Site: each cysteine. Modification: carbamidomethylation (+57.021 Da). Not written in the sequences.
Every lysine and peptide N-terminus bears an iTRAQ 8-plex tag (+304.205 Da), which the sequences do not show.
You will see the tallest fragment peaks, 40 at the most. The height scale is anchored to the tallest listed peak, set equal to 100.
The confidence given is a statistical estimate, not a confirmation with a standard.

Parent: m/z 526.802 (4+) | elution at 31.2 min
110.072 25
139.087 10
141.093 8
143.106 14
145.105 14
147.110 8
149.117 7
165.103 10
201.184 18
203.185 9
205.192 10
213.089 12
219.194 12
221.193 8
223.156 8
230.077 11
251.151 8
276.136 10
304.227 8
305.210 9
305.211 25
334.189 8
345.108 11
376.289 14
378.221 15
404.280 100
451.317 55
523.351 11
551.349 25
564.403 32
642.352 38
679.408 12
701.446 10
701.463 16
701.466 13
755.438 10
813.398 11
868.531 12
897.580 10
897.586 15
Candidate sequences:
1. VFQADNDLPVHLK	very high
Modifications: only the fixed ones | Matched intensity: 56% | From protein: Cytochrome c oxidase subunit 7A1, mitochondrial (SAMD13, A0ABI7ZTB0) | Location: 71-83 | Protein's organism: Felis catus | Order not fixed by the main ion series: A4-L8, P9-V10
Assignments:
110.072 25 immonium H
139.087 10 unassigned
141.093 8 unassigned
143.106 14 unassigned
145.105 14 unassigned
147.110 8 unassigned
149.117 7 unassigned
165.103 10 unassigned
201.184 18 unassigned
203.185 9 unassigned
205.192 10 unassigned
213.089 12 unassigned
219.194 12 unassigned
221.193 8 unassigned
223.156 8 int(HL-CO)
230.077 11 int(DN)
251.151 8 int(HL)
276.136 10 int(FQ)
304.227 8 unassigned
305.210 9 unassigned
305.211 25 whole tag
334.189 8 int(PVH)
345.108 11 unassigned
376.289 14 a1
378.221 15 unassigned
404.280 100 b1
451.317 55 y1
523.351 11 a2
551.349 25 b2
564.403 32 y2
642.352 38 unassigned
679.408 12 b3
701.446 10 unassigned
701.463 16 y3
701.466 13 unassigned
755.438 10 unassigned
813.398 11 unassigned
868.531 12 unassigned
897.580 10 y5
897.586 15 unassigned

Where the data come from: This one is from Felis catus. Proteolysis: trypsin. Acquired on TripleTOF 5600.